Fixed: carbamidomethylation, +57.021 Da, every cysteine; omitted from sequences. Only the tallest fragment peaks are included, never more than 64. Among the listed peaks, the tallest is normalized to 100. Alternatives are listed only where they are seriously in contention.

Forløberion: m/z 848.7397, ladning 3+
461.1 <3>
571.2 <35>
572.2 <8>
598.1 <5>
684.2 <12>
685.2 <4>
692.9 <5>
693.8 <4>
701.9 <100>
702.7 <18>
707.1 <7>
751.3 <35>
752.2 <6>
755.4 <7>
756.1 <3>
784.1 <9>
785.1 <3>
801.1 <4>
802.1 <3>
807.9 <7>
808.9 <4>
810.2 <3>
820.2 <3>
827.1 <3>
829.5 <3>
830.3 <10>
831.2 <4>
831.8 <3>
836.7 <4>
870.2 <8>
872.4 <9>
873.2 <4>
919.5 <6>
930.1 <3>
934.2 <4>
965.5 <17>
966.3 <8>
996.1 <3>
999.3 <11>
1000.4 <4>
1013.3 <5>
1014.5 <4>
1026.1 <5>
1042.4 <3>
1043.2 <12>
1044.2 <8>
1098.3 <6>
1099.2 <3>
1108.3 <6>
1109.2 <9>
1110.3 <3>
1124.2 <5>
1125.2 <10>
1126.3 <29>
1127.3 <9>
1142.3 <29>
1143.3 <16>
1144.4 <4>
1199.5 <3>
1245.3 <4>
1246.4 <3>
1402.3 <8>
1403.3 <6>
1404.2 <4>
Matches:
- ANSDGAVWEIVPAGNENIDMTNVK | strong
Formula: C108H170N30O39S | Calculated mass: 2543.1962 Da | Backbone bonds with an ion: 11 of 23 | Source protein: MACPF domain-containing protein (KP509_30G052000, A0A8T2R471) | Measured neutral mass: 2543.197 Da | Residues whose order the peaks leave open: A1-V7, P12-G14, N15-E16, D19-M20, T21-V23
Explained peaks:
461.1 <3> "y4"
571.2 <35> "none"
572.2 <8> "none"
598.1 <5> "b7-NH3"
684.2 <12> "b14^2"
685.2 <4> "none"
692.9 <5> "none"
693.8 <4> "none"
701.9 <100> "y13^2"
702.7 <18> "none"
707.1 <7> "y6"
751.3 <35> "y14^2"
752.2 <6> "none"
755.4 <7> "none"
756.1 <3> "none"
784.1 <9> "b8-NH3"
785.1 <3> "b8-NH3+i"
801.1 <4> "b8"
802.1 <3> "none"
807.9 <7> "y15^2"
808.9 <4> "none"
810.2 <3> "none"
820.2 <3> "y7"
827.1 <3> "none"
829.5 <3> "none"
830.3 <10> "none"
831.2 <4> "none"
831.8 <3> "none"
836.7 <4> "none"
870.2 <8> "none"
872.4 <9> "y16^2"
873.2 <4> "none"
919.5 <6> "none"
930.1 <3> "b9"
934.2 <4> "y8"
965.5 <17> "y17^2"
966.3 <8> "none"
996.1 <3> "none"
999.3 <11> "none"
1000.4 <4> "none"
1013.3 <5> "none"
1014.5 <4> "none"
1026.1 <5> "none"
1042.4 <3> "none"
1043.2 <12> "b10"
1044.2 <8> "b10+i"
1098.3 <6> "none"
1099.2 <3> "none"
1108.3 <6> "none"
1109.2 <9> "none"
1110.3 <3> "none"
1124.2 <5> "none"
1125.2 <10> "b11-NH3"
1126.3 <29> "none"
1127.3 <9> "none"
1142.3 <29> "b11"
1143.3 <16> "b11+i"
1144.4 <4> "none"
1199.5 <3> "b23^2"
1245.3 <4> "none"
1246.4 <3> "none"
1402.3 <8> "y13"
1403.3 <6> "y13+i"
1404.2 <4> "none"

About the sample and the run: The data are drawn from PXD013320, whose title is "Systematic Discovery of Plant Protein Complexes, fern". The sample was sourced from Ceratopteris richardii. The sample: run type: fraction series; material: frond extract; extract: native extract, size exclusion chromatography. Cleavage enzyme: trypsin. Measurements were performed with Orbitrap Fusion as the instrument. Fragment m/z values are accurate only to about 0.5.